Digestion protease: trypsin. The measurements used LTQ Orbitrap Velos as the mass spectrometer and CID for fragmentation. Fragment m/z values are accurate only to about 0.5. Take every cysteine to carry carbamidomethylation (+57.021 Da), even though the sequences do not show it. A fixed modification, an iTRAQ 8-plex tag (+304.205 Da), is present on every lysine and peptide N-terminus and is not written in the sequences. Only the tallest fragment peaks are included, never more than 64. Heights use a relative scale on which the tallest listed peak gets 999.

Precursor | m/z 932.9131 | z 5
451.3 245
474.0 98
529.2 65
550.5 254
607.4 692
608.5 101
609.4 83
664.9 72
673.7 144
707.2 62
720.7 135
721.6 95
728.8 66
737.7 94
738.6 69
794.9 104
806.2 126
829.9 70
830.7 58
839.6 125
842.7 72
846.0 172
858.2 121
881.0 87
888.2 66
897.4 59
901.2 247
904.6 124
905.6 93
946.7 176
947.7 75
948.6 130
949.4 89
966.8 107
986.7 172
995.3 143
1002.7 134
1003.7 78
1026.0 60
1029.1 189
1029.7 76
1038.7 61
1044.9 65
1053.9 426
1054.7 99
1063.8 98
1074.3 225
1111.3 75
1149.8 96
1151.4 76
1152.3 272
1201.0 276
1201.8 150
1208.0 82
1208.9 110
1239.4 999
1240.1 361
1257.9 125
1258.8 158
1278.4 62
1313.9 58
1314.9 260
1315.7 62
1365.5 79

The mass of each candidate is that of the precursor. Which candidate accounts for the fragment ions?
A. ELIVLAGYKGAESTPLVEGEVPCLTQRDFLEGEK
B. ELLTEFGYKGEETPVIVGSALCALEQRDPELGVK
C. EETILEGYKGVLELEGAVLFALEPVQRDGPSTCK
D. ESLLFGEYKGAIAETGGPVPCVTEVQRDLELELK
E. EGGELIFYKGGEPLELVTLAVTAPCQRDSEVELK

B: ELLTEFGYKGEETPVIVGSALCALEQRDPELGVK. Number of matched b and y ions: 4 for A, 24 for B, 5 for C, 2 for D and 7 for E.

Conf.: 99%
Ions assigned: 451.3 is y1, 550.5 is y2, 607.4 is y3, 720.7 is y4, 946.7 is y6, 474.0 is y6^2+, 673.7 is y9^2+, 1074.3 is y17^2+, 1278.4 is y21^2+, 1053.9 is b13^2+, 1365.5 is b20^2+, 1239.4 is b28^3+, 608.5 is y3 isotope, 947.7 is y6 isotope